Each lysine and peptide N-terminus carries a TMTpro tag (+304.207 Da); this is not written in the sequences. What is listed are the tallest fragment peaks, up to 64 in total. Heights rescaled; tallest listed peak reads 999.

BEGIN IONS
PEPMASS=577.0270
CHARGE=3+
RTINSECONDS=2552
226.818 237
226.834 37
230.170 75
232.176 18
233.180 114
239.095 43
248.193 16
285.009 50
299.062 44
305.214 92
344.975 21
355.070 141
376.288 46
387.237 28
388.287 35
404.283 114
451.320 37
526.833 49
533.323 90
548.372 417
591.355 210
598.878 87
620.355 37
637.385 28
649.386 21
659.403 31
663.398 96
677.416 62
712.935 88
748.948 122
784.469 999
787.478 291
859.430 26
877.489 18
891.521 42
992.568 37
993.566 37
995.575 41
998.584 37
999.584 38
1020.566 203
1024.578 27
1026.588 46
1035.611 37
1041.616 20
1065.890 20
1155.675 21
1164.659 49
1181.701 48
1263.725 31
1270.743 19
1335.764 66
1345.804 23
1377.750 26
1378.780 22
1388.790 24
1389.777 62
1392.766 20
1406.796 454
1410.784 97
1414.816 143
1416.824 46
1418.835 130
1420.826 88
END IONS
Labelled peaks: 451.32 y1 +K, 548.37 y2 +P, 677.42 y3 +E, 598.88 y5^2 +SK, 663.40 y6^2 +E, 404.28 b1 +V, 533.32 b2 +E, 620.36 b3 +S, 526.83 b4^2 +K, 1181.70 b5 +E, 591.36 b5^2, 659.40 y3-H2O, 376.29 a1, 649.39 internal-ESK, 305.21 whole tag
Leading candidate: VESKEPK (99%)
PTMs: only the fixed ones
Theoretical neutral mass: 1728.0603 Da
Share of listed intensity explained: 25%
Bond coverage: 6 of 6
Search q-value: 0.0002
Precursor neutral mass: 1728.059 Da

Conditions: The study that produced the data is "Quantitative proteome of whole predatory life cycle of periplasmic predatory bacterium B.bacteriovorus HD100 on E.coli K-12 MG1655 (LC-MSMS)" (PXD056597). The origin of the sample is Bdellovibrio bacteriovorus HD100. Protein cleavage by trypsin. Spectra from Orbitrap Fusion Lumos.